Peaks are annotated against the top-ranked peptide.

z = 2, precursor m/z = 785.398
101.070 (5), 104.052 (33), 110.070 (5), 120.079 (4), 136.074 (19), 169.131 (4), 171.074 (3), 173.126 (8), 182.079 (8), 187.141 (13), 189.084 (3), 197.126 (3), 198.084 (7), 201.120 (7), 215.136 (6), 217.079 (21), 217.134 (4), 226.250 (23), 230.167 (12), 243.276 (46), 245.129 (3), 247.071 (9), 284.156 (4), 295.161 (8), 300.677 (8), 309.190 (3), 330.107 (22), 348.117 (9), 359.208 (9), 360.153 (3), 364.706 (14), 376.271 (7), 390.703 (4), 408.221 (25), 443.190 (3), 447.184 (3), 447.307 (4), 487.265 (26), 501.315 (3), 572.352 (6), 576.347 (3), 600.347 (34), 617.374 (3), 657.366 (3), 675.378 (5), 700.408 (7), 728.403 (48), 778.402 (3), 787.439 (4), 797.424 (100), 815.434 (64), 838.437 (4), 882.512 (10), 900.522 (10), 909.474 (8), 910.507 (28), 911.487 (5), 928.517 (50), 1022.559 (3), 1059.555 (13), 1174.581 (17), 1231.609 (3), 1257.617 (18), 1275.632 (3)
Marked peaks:
y_1 +Y	182.079
y_2 +L	295.161
b_1 +(tmt)-E	359.208
b_2 +Q	487.265
b_3 +L	600.347
b_4 +Q	728.403
b_5 +S	815.434
b_6 +L	928.517
b_7 +M	1059.555
b_8 +D	1174.581
b_9 +T	1275.632
b_5-H2O	797.424
b_6-H2O	910.507
b_6-NH3	911.487
b_9-H2O	1257.617
a_3	572.352
a_4	700.408
a_5	787.439
a_6	900.522
int SL-CO	173.126
int TL-CO	187.141
int DT-CO	189.084
int TL-H2O	197.126
int SL	201.120
int TL	215.136
int DT	217.079
int LM-CO	217.134
int LM	245.129
int MD	247.071
int MDT-H2O	330.107
int MDT	348.117
int LMD	360.153
int SLMD	447.184
Q immonium	101.070
M immonium	104.052
Y immonium	136.074
whole tag	230.167
Rank 1: (tmt)-EQLQSLMDTLY [highly likely]
PTMs: a TMT 6/10/11-plex tag on the N-terminus | Molecular formula: C66[13C]4H113N14[15N]O23S | Intensity explained: 75% | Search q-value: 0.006 | Protein's organism: Nematostella vectensis | Precursor neutral mass: 1568.781 Da | Specificity: one end was not made by the enzyme

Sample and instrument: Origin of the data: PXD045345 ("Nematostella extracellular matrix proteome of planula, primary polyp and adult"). The sample is from Nematostella vectensis. Recorded for this sample: material: decellularized mesoglea (extracellular matrix). Digestion of the proteins employed trypsin. The peptides were measured on Q Exactive.